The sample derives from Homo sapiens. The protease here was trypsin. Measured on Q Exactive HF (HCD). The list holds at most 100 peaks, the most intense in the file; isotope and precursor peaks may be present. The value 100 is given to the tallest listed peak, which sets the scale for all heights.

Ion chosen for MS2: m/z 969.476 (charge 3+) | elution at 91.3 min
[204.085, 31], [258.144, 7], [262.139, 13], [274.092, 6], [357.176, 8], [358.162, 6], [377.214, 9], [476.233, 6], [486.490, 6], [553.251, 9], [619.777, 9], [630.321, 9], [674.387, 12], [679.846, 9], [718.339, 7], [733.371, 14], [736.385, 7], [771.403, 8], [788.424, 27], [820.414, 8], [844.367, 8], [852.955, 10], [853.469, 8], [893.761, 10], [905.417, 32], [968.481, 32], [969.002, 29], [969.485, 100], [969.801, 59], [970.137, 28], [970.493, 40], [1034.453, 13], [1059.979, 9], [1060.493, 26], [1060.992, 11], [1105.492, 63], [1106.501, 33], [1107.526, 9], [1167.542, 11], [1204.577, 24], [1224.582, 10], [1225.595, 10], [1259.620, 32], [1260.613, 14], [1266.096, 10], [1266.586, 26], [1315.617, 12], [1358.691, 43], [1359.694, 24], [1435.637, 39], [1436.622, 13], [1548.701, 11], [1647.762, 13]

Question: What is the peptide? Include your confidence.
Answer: KTFPTVNPSTGEVICQVAEGDKEDVDK
Confidence: 0.99

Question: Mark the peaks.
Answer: 1105.492 (y10), 1358.691 (b13), 1435.637 (y13), 1106.501 (y10 13C), 1259.620 (b12), 905.417 (y8), 788.424 (b7), 1204.577 (y11), 1359.694 (b13 13C), 733.371 (y6), 1260.613 (b12 13C), 262.139 (y2), 1647.762 (y15), 1034.453 (y9), 1315.617 (y12-NH3), 674.387 (b6), 1548.701 (y14), 377.214 (b3), 553.251 (y10(2+)), 1059.979 (y20(2+)), 630.321 (b12(2+)), 679.846 (b13(2+)), 357.176 (internal-VAEG), 771.403 (b7-NH3), 736.385 (b14(2+)), 258.144 (internal-KE), 476.233 (y4)

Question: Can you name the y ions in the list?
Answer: y2, y4, y6, y8, y9, y10, y11, y13, y14, y15 and y20.

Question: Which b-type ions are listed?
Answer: b3, b6, b7, b12, b13 and b14.

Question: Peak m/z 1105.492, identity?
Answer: mz=1105.492; ion=y10; description=the last 10 residues (AEGDKEDVDK), charge 1+